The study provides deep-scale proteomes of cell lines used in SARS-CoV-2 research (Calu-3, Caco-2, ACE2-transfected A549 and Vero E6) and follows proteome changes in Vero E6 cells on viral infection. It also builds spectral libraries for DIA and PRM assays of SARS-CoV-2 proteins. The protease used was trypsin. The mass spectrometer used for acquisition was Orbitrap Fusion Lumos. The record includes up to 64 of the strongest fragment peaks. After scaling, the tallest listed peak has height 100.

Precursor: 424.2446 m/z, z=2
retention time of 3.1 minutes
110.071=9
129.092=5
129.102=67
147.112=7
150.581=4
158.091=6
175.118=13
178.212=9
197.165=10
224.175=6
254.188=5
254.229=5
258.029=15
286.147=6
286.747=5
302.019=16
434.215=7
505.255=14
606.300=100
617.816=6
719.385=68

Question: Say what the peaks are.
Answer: 158.091 is y1-NH3, 175.118 is y1, 224.175 is b2-H2O, 286.147 is y2-NH3, 434.215 is y3, 505.255 is y4, 606.300 is y5, 719.385 is y6

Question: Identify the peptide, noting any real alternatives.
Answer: KLTAMQR
Chance of being right: 99%

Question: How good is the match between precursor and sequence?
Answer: Calculated m/z: 424.2446; error: +0.1 ppm.

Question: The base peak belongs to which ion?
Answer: mz=606.300; ion=y5; description=the last 5 residues (TAMQR), charge 1+

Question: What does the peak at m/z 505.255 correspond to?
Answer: m/z 505.255 corresponds to y4, i.e. the last 4 residues (AMQR), charge 1+.

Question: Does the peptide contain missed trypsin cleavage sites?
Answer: The peptide has 1, after K1.